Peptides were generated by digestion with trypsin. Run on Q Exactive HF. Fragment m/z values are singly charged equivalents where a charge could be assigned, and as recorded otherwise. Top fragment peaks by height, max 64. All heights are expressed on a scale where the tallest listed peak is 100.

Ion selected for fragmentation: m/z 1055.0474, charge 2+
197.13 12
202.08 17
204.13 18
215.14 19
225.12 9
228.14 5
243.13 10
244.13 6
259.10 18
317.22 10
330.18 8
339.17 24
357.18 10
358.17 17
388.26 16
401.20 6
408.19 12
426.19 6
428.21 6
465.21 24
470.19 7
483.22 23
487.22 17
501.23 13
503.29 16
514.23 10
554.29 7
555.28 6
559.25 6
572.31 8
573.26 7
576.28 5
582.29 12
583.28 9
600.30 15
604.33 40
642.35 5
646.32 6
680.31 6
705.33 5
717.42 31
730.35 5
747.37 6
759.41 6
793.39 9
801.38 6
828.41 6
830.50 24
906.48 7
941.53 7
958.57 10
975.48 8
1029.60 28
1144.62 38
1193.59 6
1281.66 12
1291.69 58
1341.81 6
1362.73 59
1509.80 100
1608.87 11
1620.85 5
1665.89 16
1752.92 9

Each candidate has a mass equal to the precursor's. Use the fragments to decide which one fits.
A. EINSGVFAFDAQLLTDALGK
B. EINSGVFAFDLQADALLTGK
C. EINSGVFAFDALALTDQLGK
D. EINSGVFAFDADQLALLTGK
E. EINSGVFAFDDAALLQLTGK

It is A, EINSGVFAFDAQLLTDALGK. b and y ions that find a matching peak: 21 for A, 16 for B, 16 for C, 15 for D and 14 for E.

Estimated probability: 0.99
Assignments: 202.08: int NS; 204.13: y2; 215.14: a2; 225.12: b2-H2O; 228.14: int IN; 243.13: b2; 244.13: int SGV; 259.10: int NSG; 317.22: y3; 339.17: b3-H2O; 357.18: b3; 358.17: int NSGV; 388.26: y4; 401.20: int LTDA; 428.21: int DAQL; 483.22: b5-H2O; 501.23: b5; 503.29: y5; 572.31: a6; 582.29: b6-H2O; 583.28: b6-NH3; 600.30: b6; 604.33: y6; 717.42: y7; 730.35: b7-NH3; 747.37: b7; 801.38: b8-NH3; 830.50: y8; 941.53: y9-NH3; 958.57: y9; 1029.60: y10; 1144.62: y11; 1291.69: y12; 1362.73: y13; 1509.80: y14; 1608.87: y15; 1665.89: y16; 1752.92: y17